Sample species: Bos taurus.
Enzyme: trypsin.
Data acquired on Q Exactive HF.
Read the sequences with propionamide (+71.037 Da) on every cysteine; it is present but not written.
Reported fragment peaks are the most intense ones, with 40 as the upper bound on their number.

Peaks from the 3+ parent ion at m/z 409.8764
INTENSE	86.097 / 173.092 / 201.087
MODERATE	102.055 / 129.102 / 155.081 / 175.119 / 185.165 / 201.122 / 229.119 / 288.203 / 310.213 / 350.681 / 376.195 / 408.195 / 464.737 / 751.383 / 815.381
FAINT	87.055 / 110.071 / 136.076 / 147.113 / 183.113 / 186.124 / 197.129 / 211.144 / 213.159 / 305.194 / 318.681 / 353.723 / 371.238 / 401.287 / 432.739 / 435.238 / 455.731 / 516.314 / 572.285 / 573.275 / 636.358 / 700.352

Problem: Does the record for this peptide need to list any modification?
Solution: Yes. Modification list: oxidation on M10.

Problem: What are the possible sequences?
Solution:
#1 AEVLDGAHLM(ox)R (confident, 99%)

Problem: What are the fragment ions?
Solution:
175.119  y1
435.238  y3
700.352  y6
350.681  y6^2
815.381  y7
408.195  y7^2
464.737  y8^2
201.087  b2
371.238  y3-CH4SO
636.358  y6-CH4SO
318.681  y6-CH4SO^2
751.383  y7-CH4SO
376.195  y7-CH4SO^2
432.739  y8-CH4SO^2
455.731  y8-H2O^2
173.092  a2
185.165  internal VL-CO
201.122  internal EV-CO
213.159  internal VL
229.119  internal EV
86.097  imm. L/I
102.055  imm. E
110.071  imm. H

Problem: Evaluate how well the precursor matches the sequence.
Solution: Since the calculated m/z is 409.8765, the error works out to -0.3 ppm.

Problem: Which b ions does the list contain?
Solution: b2.

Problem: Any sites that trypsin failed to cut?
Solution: The peptide contains none.